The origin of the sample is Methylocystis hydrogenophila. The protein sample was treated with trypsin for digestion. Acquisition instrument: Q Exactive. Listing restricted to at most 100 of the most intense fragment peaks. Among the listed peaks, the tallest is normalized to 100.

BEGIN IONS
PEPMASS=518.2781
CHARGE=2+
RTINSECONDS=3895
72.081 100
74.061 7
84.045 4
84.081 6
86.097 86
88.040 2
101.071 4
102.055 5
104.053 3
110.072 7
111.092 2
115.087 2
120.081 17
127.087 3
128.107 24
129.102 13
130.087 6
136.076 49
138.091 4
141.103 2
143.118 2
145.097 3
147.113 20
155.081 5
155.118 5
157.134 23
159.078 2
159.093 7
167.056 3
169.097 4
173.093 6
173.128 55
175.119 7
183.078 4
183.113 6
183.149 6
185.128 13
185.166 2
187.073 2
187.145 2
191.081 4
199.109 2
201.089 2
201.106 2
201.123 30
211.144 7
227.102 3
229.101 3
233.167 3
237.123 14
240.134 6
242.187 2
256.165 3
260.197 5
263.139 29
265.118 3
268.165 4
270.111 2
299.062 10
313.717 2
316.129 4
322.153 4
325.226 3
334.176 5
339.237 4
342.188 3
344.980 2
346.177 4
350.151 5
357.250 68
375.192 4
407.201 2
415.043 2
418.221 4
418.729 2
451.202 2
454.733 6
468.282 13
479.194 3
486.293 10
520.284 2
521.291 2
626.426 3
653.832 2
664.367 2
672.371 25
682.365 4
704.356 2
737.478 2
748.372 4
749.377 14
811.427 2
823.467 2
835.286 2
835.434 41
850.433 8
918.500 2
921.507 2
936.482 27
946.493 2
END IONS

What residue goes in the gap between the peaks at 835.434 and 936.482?
The two peaks differ by 101.048; this matches threonine (T), residue mass 101.048.

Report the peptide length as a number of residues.
It has 8 residues.

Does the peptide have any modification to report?
No, none to report.

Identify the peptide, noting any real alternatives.
VTYWEPLK
How sure: 0.99

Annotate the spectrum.
72.081 immonium V
74.061 immonium T
84.045 immonium E-18
84.081 immonium K-17
86.097 immonium L/I
102.055 immonium E
129.102 y1-18
130.087 y1-17
136.076 immonium Y
147.113 y1
159.093 immonium W
173.128 a2
183.113 b2-18
183.149 internal PL-28
199.109 internal EP-28
201.123 b2
211.144 internal PL
227.102 internal EP
237.123 internal TY-28
242.187 y2-18
260.197 y2
265.118 internal TY
316.129 internal WE
322.153 internal YW-28
339.237 y3-18
346.177 b3-18
350.151 internal YW
357.250 y3
418.221 y6(2+)
468.282 y4-18
479.194 internal YWE
486.293 y4
672.371 y5
835.434 y6
936.482 y7

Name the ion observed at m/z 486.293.
The ion observed at m/z 486.293 is y4. It represents the last 4 residues (EPLK), charge 1+.

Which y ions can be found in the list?
y1, y2, y3, y4, y5, y6 and y7.